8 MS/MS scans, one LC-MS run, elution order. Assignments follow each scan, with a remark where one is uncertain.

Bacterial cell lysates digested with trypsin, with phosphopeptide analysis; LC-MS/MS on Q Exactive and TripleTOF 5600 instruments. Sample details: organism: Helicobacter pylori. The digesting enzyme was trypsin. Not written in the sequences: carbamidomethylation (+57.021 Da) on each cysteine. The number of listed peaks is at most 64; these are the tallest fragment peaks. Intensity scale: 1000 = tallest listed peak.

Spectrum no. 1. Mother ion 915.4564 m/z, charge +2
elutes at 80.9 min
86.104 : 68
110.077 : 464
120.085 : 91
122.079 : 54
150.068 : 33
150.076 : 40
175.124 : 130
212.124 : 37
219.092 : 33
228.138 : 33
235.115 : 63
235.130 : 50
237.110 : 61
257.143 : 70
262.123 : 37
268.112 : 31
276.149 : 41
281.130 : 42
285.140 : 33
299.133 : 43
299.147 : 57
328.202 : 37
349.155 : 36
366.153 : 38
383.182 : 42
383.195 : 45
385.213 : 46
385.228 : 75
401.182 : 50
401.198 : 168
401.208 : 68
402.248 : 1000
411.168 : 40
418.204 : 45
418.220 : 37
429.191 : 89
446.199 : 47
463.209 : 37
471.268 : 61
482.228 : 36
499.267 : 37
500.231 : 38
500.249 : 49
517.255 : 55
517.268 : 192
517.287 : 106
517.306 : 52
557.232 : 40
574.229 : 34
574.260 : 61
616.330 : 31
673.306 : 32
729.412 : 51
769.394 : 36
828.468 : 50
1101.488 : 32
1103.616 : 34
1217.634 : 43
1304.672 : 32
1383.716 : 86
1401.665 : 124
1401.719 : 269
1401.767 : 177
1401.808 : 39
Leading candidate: VEKNEEVQNNEAALDK
ID confidence: tentative, 60%
Other candidates: QYHPDLNKTKEAEEK (speculative, 15%)
More than one peptide fits the precursor and some of the fragments.
Peak annotations (first sequence):
86.104 : 68 = n/a
110.077 : 464 = n/a
120.085 : 91 = n/a
122.079 : 54 = n/a
150.068 : 33 = n/a
150.076 : 40 = n/a
175.124 : 130 = n/a
212.124 : 37 = n/a
219.092 : 33 = n/a
228.138 : 33 = n/a
235.115 : 63 = n/a
235.130 : 50 = n/a
237.110 : 61 = n/a
257.143 : 70 = n/a
262.123 : 37 = n/a
268.112 : 31 = n/a
276.149 : 41 = n/a
281.130 : 42 = n/a
285.140 : 33 = n/a
299.133 : 43 = n/a
299.147 : 57 = n/a
328.202 : 37 = n/a
349.155 : 36 = n/a
366.153 : 38 = n/a
383.182 : 42 = n/a
383.195 : 45 = n/a
385.213 : 46 = n/a
385.228 : 75 = n/a
401.182 : 50 = n/a
401.198 : 168 = n/a
401.208 : 68 = n/a
402.248 : 1000 = n/a
411.168 : 40 = n/a
418.204 : 45 = n/a
418.220 : 37 = n/a
429.191 : 89 = y8-NH3 2+
446.199 : 47 = n/a
463.209 : 37 = n/a
471.268 : 61 = b4
482.228 : 36 = n/a
499.267 : 37 = n/a
500.231 : 38 = n/a
500.249 : 49 = n/a
517.255 : 55 = n/a
517.268 : 192 = n/a
517.287 : 106 = n/a
517.306 : 52 = y5
557.232 : 40 = n/a
574.229 : 34 = n/a
574.260 : 61 = n/a
616.330 : 31 = n/a
673.306 : 32 = n/a
729.412 : 51 = n/a
769.394 : 36 = n/a
828.468 : 50 = n/a
1101.488 : 32 = n/a
1103.616 : 34 = n/a
1217.634 : 43 = n/a
1304.672 : 32 = n/a
1383.716 : 86 = n/a
1401.665 : 124 = n/a
1401.719 : 269 = n/a
1401.767 : 177 = n/a
1401.808 : 39 = n/a

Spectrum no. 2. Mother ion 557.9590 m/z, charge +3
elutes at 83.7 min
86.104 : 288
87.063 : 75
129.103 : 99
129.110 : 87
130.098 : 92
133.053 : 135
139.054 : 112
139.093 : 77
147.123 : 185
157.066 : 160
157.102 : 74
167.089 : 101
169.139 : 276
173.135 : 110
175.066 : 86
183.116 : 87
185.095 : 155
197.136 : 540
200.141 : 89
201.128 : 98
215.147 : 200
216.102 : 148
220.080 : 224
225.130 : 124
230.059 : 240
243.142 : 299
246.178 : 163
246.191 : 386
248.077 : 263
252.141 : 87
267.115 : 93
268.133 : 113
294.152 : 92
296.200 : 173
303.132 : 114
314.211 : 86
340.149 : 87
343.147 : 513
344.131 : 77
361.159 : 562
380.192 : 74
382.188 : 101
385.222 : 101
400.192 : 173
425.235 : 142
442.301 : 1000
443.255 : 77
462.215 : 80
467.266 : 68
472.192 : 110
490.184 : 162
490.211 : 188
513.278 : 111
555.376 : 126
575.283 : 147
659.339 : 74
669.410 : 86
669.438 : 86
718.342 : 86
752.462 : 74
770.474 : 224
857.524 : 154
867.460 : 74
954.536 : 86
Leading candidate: CSLELDPSTNIPVVK
ID confidence: firm, 99%
Order not shown by the fragments: C1-S2, L5-D6, P12-V13, V14-K15
Peak annotations:
86.104 : 288 = n/a
87.063 : 75 = n/a
129.103 : 99 = y1-H2O
129.110 : 87 = n/a
130.098 : 92 = n/a
133.053 : 135 = n/a
139.054 : 112 = n/a
139.093 : 77 = n/a
147.123 : 185 = n/a
157.066 : 160 = n/a
157.102 : 74 = n/a
167.089 : 101 = n/a
169.139 : 276 = n/a
173.135 : 110 = n/a
175.066 : 86 = n/a
183.116 : 87 = n/a
185.095 : 155 = n/a
197.136 : 540 = n/a
200.141 : 89 = n/a
201.128 : 98 = n/a
215.147 : 200 = n/a
216.102 : 148 = n/a
220.080 : 224 = a2
225.130 : 124 = n/a
230.059 : 240 = b2-H2O
243.142 : 299 = n/a
246.178 : 163 = y2
246.191 : 386 = n/a
248.077 : 263 = b2
252.141 : 87 = n/a
267.115 : 93 = n/a
268.133 : 113 = n/a
294.152 : 92 = n/a
296.200 : 173 = internal PVV
303.132 : 114 = internal STN
314.211 : 86 = n/a
340.149 : 87 = n/a
343.147 : 513 = b3-H2O
344.131 : 77 = n/a
361.159 : 562 = b3
380.192 : 74 = n/a
382.188 : 101 = n/a
385.222 : 101 = n/a
400.192 : 173 = n/a
425.235 : 142 = n/a
442.301 : 1000 = y4
443.255 : 77 = internal SLEL
462.215 : 80 = n/a
467.266 : 68 = n/a
472.192 : 110 = b4-H2O
490.184 : 162 = b4
490.211 : 188 = n/a
513.278 : 111 = n/a
555.376 : 126 = y5
575.283 : 147 = n/a
659.339 : 74 = n/a
669.410 : 86 = n/a
669.438 : 86 = y6
718.342 : 86 = n/a
752.462 : 74 = y7-H2O
770.474 : 224 = y7
857.524 : 154 = y8
867.460 : 74 = n/a
954.536 : 86 = y9

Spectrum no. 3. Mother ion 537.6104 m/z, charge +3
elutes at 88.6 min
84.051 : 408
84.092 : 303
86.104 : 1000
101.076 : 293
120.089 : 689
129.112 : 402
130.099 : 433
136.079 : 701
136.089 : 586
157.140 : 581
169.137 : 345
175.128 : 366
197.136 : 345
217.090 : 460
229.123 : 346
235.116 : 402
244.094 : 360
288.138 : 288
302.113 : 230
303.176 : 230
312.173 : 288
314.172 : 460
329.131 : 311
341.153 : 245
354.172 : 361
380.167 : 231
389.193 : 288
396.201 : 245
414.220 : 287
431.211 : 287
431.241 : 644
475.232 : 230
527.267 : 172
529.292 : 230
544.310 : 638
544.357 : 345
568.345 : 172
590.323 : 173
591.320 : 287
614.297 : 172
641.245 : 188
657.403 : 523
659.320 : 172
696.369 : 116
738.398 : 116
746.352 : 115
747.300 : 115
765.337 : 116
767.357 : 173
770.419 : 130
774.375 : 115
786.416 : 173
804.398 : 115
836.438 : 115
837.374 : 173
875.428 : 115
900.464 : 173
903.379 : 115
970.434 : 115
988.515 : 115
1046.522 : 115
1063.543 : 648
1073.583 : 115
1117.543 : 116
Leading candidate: AIEYAYNEILQQR
ID confidence: firm, 99%
Order not shown by the fragments: I2-E3, Y4-A5, Q12-R13
Peak annotations:
84.051 : 408 = n/a
84.092 : 303 = n/a
86.104 : 1000 = n/a
101.076 : 293 = n/a
120.089 : 689 = n/a
129.112 : 402 = imm(R)
130.099 : 433 = n/a
136.079 : 701 = n/a
136.089 : 586 = n/a
157.140 : 581 = a2
169.137 : 345 = n/a
175.128 : 366 = n/a
197.136 : 345 = n/a
217.090 : 460 = n/a
229.123 : 346 = n/a
235.116 : 402 = n/a
244.094 : 360 = n/a
288.138 : 288 = n/a
302.113 : 230 = n/a
303.176 : 230 = y2
312.173 : 288 = n/a
314.172 : 460 = b3
329.131 : 311 = n/a
341.153 : 245 = n/a
354.172 : 361 = n/a
380.167 : 231 = n/a
389.193 : 288 = n/a
396.201 : 245 = n/a
414.220 : 287 = y3-NH3
431.211 : 287 = n/a
431.241 : 644 = y3
475.232 : 230 = n/a
527.267 : 172 = n/a
529.292 : 230 = n/a
544.310 : 638 = y4
544.357 : 345 = n/a
568.345 : 172 = n/a
590.323 : 173 = n/a
591.320 : 287 = n/a
614.297 : 172 = n/a
641.245 : 188 = n/a
657.403 : 523 = y5
659.320 : 172 = n/a
696.369 : 116 = n/a
738.398 : 116 = n/a
746.352 : 115 = n/a
747.300 : 115 = n/a
765.337 : 116 = n/a
767.357 : 173 = n/a
770.419 : 130 = y12 2+
774.375 : 115 = n/a
786.416 : 173 = y6
804.398 : 115 = n/a
836.438 : 115 = n/a
837.374 : 173 = n/a
875.428 : 115 = n/a
900.464 : 173 = y7
903.379 : 115 = n/a
970.434 : 115 = n/a
988.515 : 115 = n/a
1046.522 : 115 = y8-NH3
1063.543 : 648 = y8
1073.583 : 115 = n/a
1117.543 : 116 = y9-NH3

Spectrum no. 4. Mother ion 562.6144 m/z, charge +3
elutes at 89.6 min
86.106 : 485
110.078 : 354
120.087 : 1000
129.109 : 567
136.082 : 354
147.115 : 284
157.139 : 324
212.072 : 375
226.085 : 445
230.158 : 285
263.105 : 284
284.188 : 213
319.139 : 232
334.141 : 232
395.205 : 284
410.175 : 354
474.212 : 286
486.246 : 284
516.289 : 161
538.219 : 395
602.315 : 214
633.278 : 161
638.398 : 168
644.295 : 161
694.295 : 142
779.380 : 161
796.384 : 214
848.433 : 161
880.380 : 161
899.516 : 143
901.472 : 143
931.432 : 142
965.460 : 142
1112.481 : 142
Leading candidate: NQALFFDAIKDEM(ox)K
ID confidence: good, 90%
From protein: Probable iron chelatin transport ATP-binding protein HP_0888 (HP_0888, O05732); Order not shown by the fragments: N1-F6, D7-A8, I9-K10, D11-M13
Peak annotations:
86.106 : 485 = n/a
110.078 : 354 = n/a
120.087 : 1000 = n/a
129.109 : 567 = n/a
136.082 : 354 = n/a
147.115 : 284 = y1
157.139 : 324 = n/a
212.072 : 375 = n/a
226.085 : 445 = b2-NH3
230.158 : 285 = n/a
263.105 : 284 = n/a
284.188 : 213 = n/a
319.139 : 232 = n/a
334.141 : 232 = n/a
395.205 : 284 = n/a
410.175 : 354 = n/a
474.212 : 286 = y8-H2O 2+
486.246 : 284 = n/a
516.289 : 161 = n/a
538.219 : 395 = y4
602.315 : 214 = y5-CH4SO
633.278 : 161 = n/a
638.398 : 168 = n/a
644.295 : 161 = n/a
694.295 : 142 = n/a
779.380 : 161 = y6
796.384 : 214 = n/a
848.433 : 161 = n/a
880.380 : 161 = n/a
899.516 : 143 = n/a
901.472 : 143 = y8-CH4SO
931.432 : 142 = n/a
965.460 : 142 = y8
1112.481 : 142 = n/a

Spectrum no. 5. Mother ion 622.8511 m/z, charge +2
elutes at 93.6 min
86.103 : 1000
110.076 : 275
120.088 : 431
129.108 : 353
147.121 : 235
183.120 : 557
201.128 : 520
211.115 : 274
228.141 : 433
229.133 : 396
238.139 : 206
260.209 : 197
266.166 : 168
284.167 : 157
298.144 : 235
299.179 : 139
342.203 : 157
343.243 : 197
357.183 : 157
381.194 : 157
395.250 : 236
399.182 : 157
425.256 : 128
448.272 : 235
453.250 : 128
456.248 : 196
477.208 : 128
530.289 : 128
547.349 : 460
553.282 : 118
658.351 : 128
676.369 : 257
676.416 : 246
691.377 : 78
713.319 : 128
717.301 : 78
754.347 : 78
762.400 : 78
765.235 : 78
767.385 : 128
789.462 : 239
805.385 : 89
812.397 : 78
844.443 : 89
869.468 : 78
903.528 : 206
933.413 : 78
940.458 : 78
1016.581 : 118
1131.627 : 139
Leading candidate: LDLNLEVSTIK
ID confidence: firm, 99%
Order not shown by the fragments: S8-K11
Peak annotations:
86.103 : 1000 = n/a
110.076 : 275 = n/a
120.088 : 431 = n/a
129.108 : 353 = n/a
147.121 : 235 = n/a
183.120 : 557 = n/a
201.128 : 520 = a2
211.115 : 274 = b2-H2O
228.141 : 433 = n/a
229.133 : 396 = n/a
238.139 : 206 = n/a
260.209 : 197 = n/a
266.166 : 168 = n/a
284.167 : 157 = n/a
298.144 : 235 = n/a
299.179 : 139 = n/a
342.203 : 157 = b3
343.243 : 197 = y3-H2O
357.183 : 157 = internal NLE
381.194 : 157 = n/a
395.250 : 236 = y7 2+
399.182 : 157 = n/a
425.256 : 128 = n/a
448.272 : 235 = y4
453.250 : 128 = n/a
456.248 : 196 = b4
477.208 : 128 = n/a
530.289 : 128 = n/a
547.349 : 460 = y5
553.282 : 118 = n/a
658.351 : 128 = y6-H2O
676.369 : 257 = y6
676.416 : 246 = n/a
691.377 : 78 = n/a
713.319 : 128 = n/a
717.301 : 78 = n/a
754.347 : 78 = n/a
762.400 : 78 = n/a
765.235 : 78 = n/a
767.385 : 128 = n/a
789.462 : 239 = y7
805.385 : 89 = n/a
812.397 : 78 = n/a
844.443 : 89 = n/a
869.468 : 78 = n/a
903.528 : 206 = y8
933.413 : 78 = n/a
940.458 : 78 = n/a
1016.581 : 118 = y9
1131.627 : 139 = y10

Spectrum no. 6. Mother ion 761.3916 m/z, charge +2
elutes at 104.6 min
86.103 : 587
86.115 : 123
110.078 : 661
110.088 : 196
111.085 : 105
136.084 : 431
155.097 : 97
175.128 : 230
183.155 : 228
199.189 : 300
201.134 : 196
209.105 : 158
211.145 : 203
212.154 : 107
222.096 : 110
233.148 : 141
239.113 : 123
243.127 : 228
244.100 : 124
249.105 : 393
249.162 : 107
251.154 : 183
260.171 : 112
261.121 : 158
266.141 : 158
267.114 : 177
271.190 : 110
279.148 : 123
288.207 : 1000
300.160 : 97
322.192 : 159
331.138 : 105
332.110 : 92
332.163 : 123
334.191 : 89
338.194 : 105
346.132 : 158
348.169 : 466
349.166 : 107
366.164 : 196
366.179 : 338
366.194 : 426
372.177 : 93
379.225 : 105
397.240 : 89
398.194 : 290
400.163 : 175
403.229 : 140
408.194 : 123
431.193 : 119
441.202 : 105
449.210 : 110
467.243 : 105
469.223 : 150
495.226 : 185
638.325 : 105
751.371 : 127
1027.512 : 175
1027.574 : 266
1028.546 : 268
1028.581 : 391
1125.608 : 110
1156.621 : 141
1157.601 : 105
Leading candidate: DLHEPLVSIDDLR
ID confidence: good, 90%
Order not shown by the fragments: D1-H3, P5-D10, L12-R13
Peak annotations:
86.103 : 587 = n/a
86.115 : 123 = n/a
110.078 : 661 = n/a
110.088 : 196 = n/a
111.085 : 105 = n/a
136.084 : 431 = n/a
155.097 : 97 = n/a
175.128 : 230 = n/a
183.155 : 228 = n/a
199.189 : 300 = n/a
201.134 : 196 = n/a
209.105 : 158 = n/a
211.145 : 203 = n/a
212.154 : 107 = n/a
222.096 : 110 = n/a
233.148 : 141 = n/a
239.113 : 123 = n/a
243.127 : 228 = n/a
244.100 : 124 = n/a
249.105 : 393 = n/a
249.162 : 107 = n/a
251.154 : 183 = n/a
260.171 : 112 = n/a
261.121 : 158 = n/a
266.141 : 158 = n/a
267.114 : 177 = n/a
271.190 : 110 = n/a
279.148 : 123 = n/a
288.207 : 1000 = y2
300.160 : 97 = n/a
322.192 : 159 = n/a
331.138 : 105 = n/a
332.110 : 92 = n/a
332.163 : 123 = n/a
334.191 : 89 = n/a
338.194 : 105 = a3
346.132 : 158 = n/a
348.169 : 466 = b3-H2O
349.166 : 107 = b3-H2O isotope
366.164 : 196 = n/a
366.179 : 338 = b3
366.194 : 426 = n/a
372.177 : 93 = n/a
379.225 : 105 = n/a
397.240 : 89 = internal PLVS
398.194 : 290 = n/a
400.163 : 175 = n/a
403.229 : 140 = y3
408.194 : 123 = n/a
431.193 : 119 = n/a
441.202 : 105 = n/a
449.210 : 110 = n/a
467.243 : 105 = n/a
469.223 : 150 = n/a
495.226 : 185 = b4
638.325 : 105 = y11-H2O 2+
751.371 : 127 = n/a
1027.512 : 175 = n/a
1027.574 : 266 = y9
1028.546 : 268 = n/a
1028.581 : 391 = n/a
1125.608 : 110 = n/a
1156.621 : 141 = y10
1157.601 : 105 = n/a

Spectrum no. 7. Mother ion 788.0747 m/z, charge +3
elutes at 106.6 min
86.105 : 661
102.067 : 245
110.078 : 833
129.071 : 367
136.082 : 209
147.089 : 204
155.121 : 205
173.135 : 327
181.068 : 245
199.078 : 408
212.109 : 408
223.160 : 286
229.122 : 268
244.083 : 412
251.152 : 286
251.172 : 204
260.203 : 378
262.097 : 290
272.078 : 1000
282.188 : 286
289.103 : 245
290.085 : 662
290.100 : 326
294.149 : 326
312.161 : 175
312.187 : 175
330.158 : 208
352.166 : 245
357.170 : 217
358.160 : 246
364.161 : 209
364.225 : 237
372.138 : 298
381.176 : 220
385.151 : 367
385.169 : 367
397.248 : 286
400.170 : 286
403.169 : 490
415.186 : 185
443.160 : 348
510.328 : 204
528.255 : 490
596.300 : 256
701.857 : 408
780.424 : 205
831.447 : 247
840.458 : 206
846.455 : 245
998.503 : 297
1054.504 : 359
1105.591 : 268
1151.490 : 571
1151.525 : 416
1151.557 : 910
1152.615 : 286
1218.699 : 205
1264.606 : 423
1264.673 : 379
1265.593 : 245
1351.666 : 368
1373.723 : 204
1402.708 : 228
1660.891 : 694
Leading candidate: ECLVSLPGGCAIGARPVDLHLK
ID confidence: good, 90%
From protein: UDP-N-acetylglucosamine 1-carboxyvinyltransferase (murA, P56189); Order not shown by the fragments: E1-C2, V4-L6, P7-A11, I12-D18, L21-K22
Peak annotations:
86.105 : 661 = n/a
102.067 : 245 = n/a
110.078 : 833 = n/a
129.071 : 367 = n/a
136.082 : 209 = n/a
147.089 : 204 = n/a
155.121 : 205 = n/a
173.135 : 327 = n/a
181.068 : 245 = n/a
199.078 : 408 = n/a
212.109 : 408 = n/a
223.160 : 286 = n/a
229.122 : 268 = n/a
244.083 : 412 = n/a
251.152 : 286 = n/a
251.172 : 204 = n/a
260.203 : 378 = y2
262.097 : 290 = n/a
272.078 : 1000 = b2-H2O
282.188 : 286 = n/a
289.103 : 245 = n/a
290.085 : 662 = b2
290.100 : 326 = n/a
294.149 : 326 = n/a
312.161 : 175 = n/a
312.187 : 175 = n/a
330.158 : 208 = n/a
352.166 : 245 = n/a
357.170 : 217 = n/a
358.160 : 246 = n/a
364.161 : 209 = n/a
364.225 : 237 = n/a
372.138 : 298 = n/a
381.176 : 220 = n/a
385.151 : 367 = b3-H2O
385.169 : 367 = n/a
397.248 : 286 = y3
400.170 : 286 = n/a
403.169 : 490 = b3
415.186 : 185 = n/a
443.160 : 348 = n/a
510.328 : 204 = y4
528.255 : 490 = n/a
596.300 : 256 = n/a
701.857 : 408 = n/a
780.424 : 205 = n/a
831.447 : 247 = n/a
840.458 : 206 = n/a
846.455 : 245 = n/a
998.503 : 297 = n/a
1054.504 : 359 = n/a
1105.591 : 268 = n/a
1151.490 : 571 = n/a
1151.525 : 416 = n/a
1151.557 : 910 = n/a
1152.615 : 286 = n/a
1218.699 : 205 = y11
1264.606 : 423 = n/a
1264.673 : 379 = n/a
1265.593 : 245 = n/a
1351.666 : 368 = n/a
1373.723 : 204 = n/a
1402.708 : 228 = n/a
1660.891 : 694 = y16

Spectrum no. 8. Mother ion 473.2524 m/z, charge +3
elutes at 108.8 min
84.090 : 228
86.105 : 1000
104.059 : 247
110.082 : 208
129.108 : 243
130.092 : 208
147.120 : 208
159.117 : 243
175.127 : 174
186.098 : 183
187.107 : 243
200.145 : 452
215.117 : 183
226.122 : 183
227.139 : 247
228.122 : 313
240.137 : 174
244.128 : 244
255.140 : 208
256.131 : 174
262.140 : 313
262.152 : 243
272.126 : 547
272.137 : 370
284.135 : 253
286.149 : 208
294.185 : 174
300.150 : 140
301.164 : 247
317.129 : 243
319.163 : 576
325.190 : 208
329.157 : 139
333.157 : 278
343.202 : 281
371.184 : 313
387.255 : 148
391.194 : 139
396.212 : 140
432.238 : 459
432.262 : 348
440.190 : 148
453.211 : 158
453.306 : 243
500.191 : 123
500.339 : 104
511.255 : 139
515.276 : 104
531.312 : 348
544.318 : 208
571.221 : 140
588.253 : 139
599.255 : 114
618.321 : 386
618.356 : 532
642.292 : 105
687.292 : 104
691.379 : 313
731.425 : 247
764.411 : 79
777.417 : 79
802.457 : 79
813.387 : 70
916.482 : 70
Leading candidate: VDGVMNAISVIGDK
ID confidence: firm, 99%
From protein: Homoserine dehydrogenase (hom, P56429); Order not shown by the fragments: V1-G3, D13-K14
Peak annotations:
84.090 : 228 = n/a
86.105 : 1000 = n/a
104.059 : 247 = n/a
110.082 : 208 = n/a
129.108 : 243 = n/a
130.092 : 208 = n/a
147.120 : 208 = n/a
159.117 : 243 = n/a
175.127 : 174 = n/a
186.098 : 183 = n/a
187.107 : 243 = a2
200.145 : 452 = n/a
215.117 : 183 = n/a
226.122 : 183 = n/a
227.139 : 247 = n/a
228.122 : 313 = n/a
240.137 : 174 = n/a
244.128 : 244 = a3
255.140 : 208 = n/a
256.131 : 174 = n/a
262.140 : 313 = y2
262.152 : 243 = n/a
272.126 : 547 = b3
272.137 : 370 = n/a
284.135 : 253 = n/a
286.149 : 208 = n/a
294.185 : 174 = n/a
300.150 : 140 = n/a
301.164 : 247 = y6-NH3 2+
317.129 : 243 = internal MNA
319.163 : 576 = y3
325.190 : 208 = n/a
329.157 : 139 = n/a
333.157 : 278 = n/a
343.202 : 281 = n/a
371.184 : 313 = b4
387.255 : 148 = n/a
391.194 : 139 = n/a
396.212 : 140 = n/a
432.238 : 459 = y4
432.262 : 348 = n/a
440.190 : 148 = n/a
453.211 : 158 = n/a
453.306 : 243 = n/a
500.191 : 123 = n/a
500.339 : 104 = n/a
511.255 : 139 = n/a
515.276 : 104 = y10-H2O 2+
531.312 : 348 = y5
544.318 : 208 = n/a
571.221 : 140 = n/a
588.253 : 139 = n/a
599.255 : 114 = b6-NH3
618.321 : 386 = n/a
618.356 : 532 = y6
642.292 : 105 = n/a
687.292 : 104 = b7
691.379 : 313 = n/a
731.425 : 247 = y7
764.411 : 79 = n/a
777.417 : 79 = n/a
802.457 : 79 = y8
813.387 : 70 = n/a
916.482 : 70 = y9